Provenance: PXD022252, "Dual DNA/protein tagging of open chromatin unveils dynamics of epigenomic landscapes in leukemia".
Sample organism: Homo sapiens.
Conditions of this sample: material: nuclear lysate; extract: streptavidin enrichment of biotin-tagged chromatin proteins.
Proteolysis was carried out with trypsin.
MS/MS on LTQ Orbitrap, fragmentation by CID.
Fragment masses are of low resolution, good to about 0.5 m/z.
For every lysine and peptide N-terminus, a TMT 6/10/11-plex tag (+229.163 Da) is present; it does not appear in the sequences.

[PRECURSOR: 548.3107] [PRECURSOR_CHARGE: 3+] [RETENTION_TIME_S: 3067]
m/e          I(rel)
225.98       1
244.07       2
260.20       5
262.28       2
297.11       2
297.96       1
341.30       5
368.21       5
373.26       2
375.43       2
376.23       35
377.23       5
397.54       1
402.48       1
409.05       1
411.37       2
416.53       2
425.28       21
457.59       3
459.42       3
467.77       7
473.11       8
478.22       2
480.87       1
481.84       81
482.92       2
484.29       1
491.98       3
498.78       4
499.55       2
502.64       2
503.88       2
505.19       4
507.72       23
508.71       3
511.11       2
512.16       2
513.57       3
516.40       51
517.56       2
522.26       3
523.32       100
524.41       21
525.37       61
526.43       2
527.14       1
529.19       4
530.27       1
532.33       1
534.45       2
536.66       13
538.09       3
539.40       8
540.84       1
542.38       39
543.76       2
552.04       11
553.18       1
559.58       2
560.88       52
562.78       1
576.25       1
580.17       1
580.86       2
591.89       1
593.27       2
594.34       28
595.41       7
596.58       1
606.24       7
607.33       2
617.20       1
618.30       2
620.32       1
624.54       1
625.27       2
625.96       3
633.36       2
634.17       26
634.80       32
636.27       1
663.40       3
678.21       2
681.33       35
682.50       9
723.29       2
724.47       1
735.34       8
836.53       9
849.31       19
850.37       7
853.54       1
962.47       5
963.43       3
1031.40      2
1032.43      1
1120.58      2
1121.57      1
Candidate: TFQENLSAFK (prob. 99%)
Elemental formula: C70[13C]8H121N15[15N]2O21
Calculated monoisotopic mass: 1641.9132 Da
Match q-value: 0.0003
Source protein: E3 ubiquitin-protein ligase SHPRH (SHPRH, Q149N8)
Observed mass: 1641.910 Da
Annotated peaks:
ion	m/z
y4^2+	341.30
y1	376.23
y1 13C	377.23
b5^2+	425.28
b2	478.22
b6^2+	481.84
b7-H2O^2+	516.40
y2	523.32
y2 13C	524.41
b7^2+	525.37
precursor-H2O^3+	542.38
b8-H2O^2+	552.04
b8^2+	560.88
y3	594.34
y3 13C	595.41
b3	606.24
b3 13C	607.33
b9^2+	634.80
y4-H2O	663.40
y4	681.33
y4 13C	682.50
b4	735.34
b5	849.31
b5 13C	850.37
b6	962.47
b6 13C	963.43
b8	1120.58
b8 13C	1121.57